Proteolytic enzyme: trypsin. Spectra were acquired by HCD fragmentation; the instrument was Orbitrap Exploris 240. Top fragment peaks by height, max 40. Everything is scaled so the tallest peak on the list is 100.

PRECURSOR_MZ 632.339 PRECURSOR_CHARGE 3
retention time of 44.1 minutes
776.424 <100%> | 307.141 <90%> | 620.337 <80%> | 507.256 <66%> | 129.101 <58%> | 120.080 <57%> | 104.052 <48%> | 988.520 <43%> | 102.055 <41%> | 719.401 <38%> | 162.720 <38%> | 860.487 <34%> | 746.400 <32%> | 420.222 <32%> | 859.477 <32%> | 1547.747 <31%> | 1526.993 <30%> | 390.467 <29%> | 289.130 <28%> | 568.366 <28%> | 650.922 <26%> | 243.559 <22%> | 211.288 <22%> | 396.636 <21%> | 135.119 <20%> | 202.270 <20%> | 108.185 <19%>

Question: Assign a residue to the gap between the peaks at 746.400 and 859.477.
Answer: Peak-to-peak difference 113.077; matches leucine or isoleucine (L/I), residue mass 113.084.

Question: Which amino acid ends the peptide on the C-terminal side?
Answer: It is lysine (K).

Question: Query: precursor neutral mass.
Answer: Taking the proton mass 1.00728 off the m/z and then multiplying by 3 gives 1893.995 Da.

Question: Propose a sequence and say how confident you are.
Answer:
#1 KEVFELLEMGVLSLC[Carbamidomethyl]K - 0.99

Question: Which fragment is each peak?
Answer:
* 102.06 = Imm-E
* 104.05 = Imm-M
* 120.08 = Imm-F
* 129.10 = y1-H2O
* 289.13 = y2-H2O
* 307.14 = y2
* 420.22 = y3
* 507.26 = y4
* 620.34 = y5
* 719.40 = y6
* 746.40 = b6
* 776.42 = y7
* 859.48 = b7
* 860.49 = b7 13C
* 988.52 = b8